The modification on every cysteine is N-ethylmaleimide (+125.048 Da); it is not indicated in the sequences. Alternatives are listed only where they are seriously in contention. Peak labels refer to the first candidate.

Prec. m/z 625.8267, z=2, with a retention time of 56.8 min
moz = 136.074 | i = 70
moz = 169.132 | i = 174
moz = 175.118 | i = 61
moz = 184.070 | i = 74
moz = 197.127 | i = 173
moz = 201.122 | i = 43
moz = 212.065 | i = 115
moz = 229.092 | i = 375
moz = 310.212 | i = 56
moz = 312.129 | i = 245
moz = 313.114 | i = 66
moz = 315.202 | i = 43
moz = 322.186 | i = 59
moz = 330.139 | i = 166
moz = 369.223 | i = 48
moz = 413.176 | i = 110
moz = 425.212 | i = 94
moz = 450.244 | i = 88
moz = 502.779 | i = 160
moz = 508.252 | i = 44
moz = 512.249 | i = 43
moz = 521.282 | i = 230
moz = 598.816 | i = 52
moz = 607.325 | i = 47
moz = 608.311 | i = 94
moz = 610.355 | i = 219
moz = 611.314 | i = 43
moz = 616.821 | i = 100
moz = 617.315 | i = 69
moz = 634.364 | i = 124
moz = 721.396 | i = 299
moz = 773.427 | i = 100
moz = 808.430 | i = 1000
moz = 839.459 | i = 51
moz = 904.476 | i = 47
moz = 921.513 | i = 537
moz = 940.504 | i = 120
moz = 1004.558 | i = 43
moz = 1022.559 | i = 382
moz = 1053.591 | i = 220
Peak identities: {"y1": 175.118, "y2": 322.186, "y3": 450.244, "y4": 521.282, "y5": 634.364, "y6": 721.396, "y7": 808.430, "y8": 921.513, "y9": 1022.559, "b2": 229.092, "b3": 330.139, "y9-H2O²⁺": 502.779, "b2-NH3": 212.065, "b3-H2O": 312.129, "b3-NH3": 313.114, "b4-H2O": 425.212, "b5-H2O": 512.249, "parent-H2O²⁺": 616.821, "parent-NH3²⁺": 617.315, "int. LS": 201.122}
Assignment: NNTLSSIAQFR, probability 0.99
Modifications: none | Precursor error: -2.1 ppm | Explained intensity: 70% | Cleavages seen: 9 of 10 | Precursor neutral mass: 1249.639 Da

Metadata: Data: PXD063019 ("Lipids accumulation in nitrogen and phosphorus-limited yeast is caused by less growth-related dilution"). The study's record names Yarrowia lipolytica and Rhodotorula toruloides. Experimental condition: strain: IFO0880; material: cells; method: label-free data-dependent acquisition, Orbitrap Fusion Lumos. Proteins were digested with trypsin. Precursor fragmentation: HCD.